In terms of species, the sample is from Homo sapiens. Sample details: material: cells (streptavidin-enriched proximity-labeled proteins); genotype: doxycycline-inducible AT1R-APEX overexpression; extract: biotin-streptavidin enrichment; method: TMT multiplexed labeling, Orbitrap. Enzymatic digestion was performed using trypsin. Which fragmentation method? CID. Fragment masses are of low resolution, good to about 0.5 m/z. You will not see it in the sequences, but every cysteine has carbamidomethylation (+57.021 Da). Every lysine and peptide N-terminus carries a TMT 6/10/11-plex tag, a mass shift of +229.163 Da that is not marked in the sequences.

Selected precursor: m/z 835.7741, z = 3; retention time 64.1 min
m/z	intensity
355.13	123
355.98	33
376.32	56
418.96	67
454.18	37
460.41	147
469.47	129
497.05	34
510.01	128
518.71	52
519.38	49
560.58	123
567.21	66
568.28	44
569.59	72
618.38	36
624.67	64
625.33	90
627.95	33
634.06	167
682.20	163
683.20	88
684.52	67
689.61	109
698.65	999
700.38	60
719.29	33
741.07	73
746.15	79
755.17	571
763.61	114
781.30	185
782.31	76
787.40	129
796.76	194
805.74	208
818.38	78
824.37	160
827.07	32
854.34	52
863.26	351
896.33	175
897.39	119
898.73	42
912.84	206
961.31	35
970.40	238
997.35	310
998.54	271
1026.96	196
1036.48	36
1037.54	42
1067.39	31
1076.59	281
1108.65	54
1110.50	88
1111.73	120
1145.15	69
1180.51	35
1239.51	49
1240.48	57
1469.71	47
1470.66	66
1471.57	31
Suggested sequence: LQVEHTVTEEITDVDLVHAQ
Confidence: firm, 99%
PTMs: only the fixed ones | Chemical formula: C106[13C]4H178N27[15N]O38 | Calculated mass: 2504.2961 Da | Share of listed intensity explained: 62% | Taxon: Homo sapiens | Measured neutral mass: 2504.300 Da
Peak assignments: 355.13 = y3, 355.98 = y3 iso1, 469.47 = b6²⁺, 518.71 = b7²⁺, 567.21 = y5, 634.06 = b9²⁺, 682.20 = y6, 683.20 = y6 iso1, 689.61 = b10-H2O²⁺ or b10-NH3²⁺, 698.65 = b10²⁺, 755.17 = b11²⁺, 763.61 = b18³⁺, 781.30 = y7, 782.31 = y7 iso1, 805.74 = b12²⁺, 818.38 = b5-H2O, 863.26 = b13²⁺, 896.33 = y8, 897.39 = y8 iso1, 912.84 = b14²⁺, 970.40 = b15²⁺, 997.35 = y9, 1026.96 = b16²⁺, 1036.48 = b7, 1110.50 = y10, 1239.51 = y11, 1469.71 = y13